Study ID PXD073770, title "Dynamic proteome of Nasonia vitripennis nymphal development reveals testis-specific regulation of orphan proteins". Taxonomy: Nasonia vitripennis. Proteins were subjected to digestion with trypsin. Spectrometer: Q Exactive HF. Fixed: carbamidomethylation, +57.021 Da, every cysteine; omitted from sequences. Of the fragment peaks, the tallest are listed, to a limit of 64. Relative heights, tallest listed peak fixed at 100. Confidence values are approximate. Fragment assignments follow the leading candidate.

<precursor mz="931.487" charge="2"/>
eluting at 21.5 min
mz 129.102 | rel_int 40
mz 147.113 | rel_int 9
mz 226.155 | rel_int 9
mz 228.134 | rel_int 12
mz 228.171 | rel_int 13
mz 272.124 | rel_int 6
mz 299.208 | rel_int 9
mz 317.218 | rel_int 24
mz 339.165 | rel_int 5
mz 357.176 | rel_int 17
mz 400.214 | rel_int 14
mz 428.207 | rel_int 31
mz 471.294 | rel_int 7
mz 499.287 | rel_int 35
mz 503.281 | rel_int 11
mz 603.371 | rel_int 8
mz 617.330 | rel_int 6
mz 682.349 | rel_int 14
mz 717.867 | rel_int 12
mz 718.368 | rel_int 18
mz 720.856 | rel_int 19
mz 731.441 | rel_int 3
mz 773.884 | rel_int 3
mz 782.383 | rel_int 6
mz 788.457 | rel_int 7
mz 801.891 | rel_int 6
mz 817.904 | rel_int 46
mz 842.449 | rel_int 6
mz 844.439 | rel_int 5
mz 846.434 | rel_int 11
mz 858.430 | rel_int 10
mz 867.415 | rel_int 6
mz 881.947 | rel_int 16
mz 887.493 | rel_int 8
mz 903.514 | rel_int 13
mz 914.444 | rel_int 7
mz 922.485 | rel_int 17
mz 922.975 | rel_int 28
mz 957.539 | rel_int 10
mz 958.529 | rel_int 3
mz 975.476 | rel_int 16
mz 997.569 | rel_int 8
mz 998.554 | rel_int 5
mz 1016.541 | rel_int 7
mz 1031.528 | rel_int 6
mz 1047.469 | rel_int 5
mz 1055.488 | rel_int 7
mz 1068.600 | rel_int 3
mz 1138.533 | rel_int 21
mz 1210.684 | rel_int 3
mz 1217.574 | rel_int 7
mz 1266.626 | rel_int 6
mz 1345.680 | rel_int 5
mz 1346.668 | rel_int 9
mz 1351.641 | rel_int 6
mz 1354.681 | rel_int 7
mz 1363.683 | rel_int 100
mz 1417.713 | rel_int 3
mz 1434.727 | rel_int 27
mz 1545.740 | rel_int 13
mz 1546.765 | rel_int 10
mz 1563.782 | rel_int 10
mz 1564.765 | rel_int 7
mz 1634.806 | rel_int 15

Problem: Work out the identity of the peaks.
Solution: y1 at 147.113, y3 at 317.218, y5 at 503.281, y6 at 617.330, y7 at 718.368, y8 at 846.434, y9 at 975.476, y10 at 1138.533, y11 at 1266.626, y12 at 1363.683, y12++ at 682.349, y13 at 1434.727, y13++ at 717.867, y14 at 1563.782, y14++ at 782.383, y15 at 1634.806, y15++ at 817.904, y16++ at 881.947, b2 at 228.171, b3 at 299.208, b5 at 499.287, b8 at 887.493, b9 at 1016.541, b14 at 1545.740, b15++ at 801.891, b16++ at 858.430, y1-H2O at 129.102, y12-H2O at 1345.680, y12-NH3 at 1346.668, y13-NH3 at 1417.713, y14-NH3 at 1546.765, y14-NH3++ at 773.884, a5 at 471.294, precursor-H2O++ at 922.485, precursor-NH3++ at 922.975, internal PK at 226.155, internal AEA at 272.124, internal GEGL at 357.176

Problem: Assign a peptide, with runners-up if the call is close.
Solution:
- VKAEAPKYEQTNGEGLK	firm, 99%